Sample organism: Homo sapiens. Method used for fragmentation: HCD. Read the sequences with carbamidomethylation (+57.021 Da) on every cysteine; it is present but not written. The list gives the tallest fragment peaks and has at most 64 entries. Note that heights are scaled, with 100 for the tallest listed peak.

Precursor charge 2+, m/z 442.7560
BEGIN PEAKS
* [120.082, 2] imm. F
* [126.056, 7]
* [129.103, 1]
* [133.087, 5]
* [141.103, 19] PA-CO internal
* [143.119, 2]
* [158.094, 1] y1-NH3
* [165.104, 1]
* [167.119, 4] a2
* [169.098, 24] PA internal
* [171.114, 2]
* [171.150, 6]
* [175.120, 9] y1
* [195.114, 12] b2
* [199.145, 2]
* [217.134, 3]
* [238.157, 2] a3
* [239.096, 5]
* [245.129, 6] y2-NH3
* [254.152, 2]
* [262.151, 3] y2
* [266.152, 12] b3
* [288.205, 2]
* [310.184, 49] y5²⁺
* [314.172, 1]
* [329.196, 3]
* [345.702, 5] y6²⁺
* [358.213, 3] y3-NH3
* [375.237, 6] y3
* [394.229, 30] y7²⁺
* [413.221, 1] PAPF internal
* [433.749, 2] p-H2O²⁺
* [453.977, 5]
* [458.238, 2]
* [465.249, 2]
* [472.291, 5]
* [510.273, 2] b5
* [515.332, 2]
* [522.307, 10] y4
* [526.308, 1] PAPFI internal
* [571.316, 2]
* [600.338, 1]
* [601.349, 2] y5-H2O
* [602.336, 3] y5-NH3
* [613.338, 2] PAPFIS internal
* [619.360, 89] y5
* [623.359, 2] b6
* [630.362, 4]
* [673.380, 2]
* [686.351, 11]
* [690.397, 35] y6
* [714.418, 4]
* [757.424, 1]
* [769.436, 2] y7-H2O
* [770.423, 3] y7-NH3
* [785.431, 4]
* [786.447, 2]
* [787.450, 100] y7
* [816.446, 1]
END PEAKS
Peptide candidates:
1. PPAPFISR, 99%
PTMs: none
Formula: C42H65N11O10
Intensity explained: 83%
Bond coverage: 7 of 7
Source protein: Cytochrome P450 4F12 (CYP4F12, Q9HCS2)
Measured neutral mass: 883.497 Da
Stretches of unproven order: none